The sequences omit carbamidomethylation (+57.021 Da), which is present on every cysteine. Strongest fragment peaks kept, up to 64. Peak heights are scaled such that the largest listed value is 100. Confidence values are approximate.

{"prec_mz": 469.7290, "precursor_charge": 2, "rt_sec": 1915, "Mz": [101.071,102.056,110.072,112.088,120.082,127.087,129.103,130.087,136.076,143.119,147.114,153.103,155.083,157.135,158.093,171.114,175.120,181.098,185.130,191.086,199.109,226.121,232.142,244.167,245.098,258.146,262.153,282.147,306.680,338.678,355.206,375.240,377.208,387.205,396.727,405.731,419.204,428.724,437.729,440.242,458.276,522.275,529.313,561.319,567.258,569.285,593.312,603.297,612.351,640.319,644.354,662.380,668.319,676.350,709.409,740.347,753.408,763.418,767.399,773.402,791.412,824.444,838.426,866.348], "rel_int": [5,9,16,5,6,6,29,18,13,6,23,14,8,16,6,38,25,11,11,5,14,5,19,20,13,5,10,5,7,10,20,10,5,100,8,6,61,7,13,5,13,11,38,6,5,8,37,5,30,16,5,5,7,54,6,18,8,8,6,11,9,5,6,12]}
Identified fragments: 175.120 is y1 +R, 262.153 is y2 +S, 375.240 is y3 +L, 522.275 is y4 +M[Oxidation], 593.312 is y5 +A, 740.347 is y6 +M[Oxidation], 419.204 is y7++ +P, 199.109 is b2 +TP, 158.093 is y1-NH3, 458.276 is y4-CH4SO, 529.313 is y5-CH4SO, 676.350 is y6-CH4SO, 773.402 is y7-CH4SO, 387.205 is y7-CH4SO++, 181.098 is b2-H2O, 282.147 is b3-CH4SO, 171.114 is a2, 437.729 is prec-CH4SO++, 112.088 is imm R-NH3
Candidate: TPM[Oxidation]AM[Oxidation]LSR
Probability: 99%
Elemental formula: C37H67N11O13S2
Calculated mass: 937.4361 Da
Matched intensity: 51%
Source protein: Gephyrin (BmGphn, A0A2Z6BY24)
Species: Bombyx mori

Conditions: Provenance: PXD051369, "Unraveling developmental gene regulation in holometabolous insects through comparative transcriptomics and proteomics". The sample was prepared from Bombyx mori. Recorded for this sample: material: whole animal; time: egg, freshly laid (white); stage: egg. Proteolytic enzyme: trypsin. Instrument and fragmentation method: Orbitrap Exploris 480, HCD.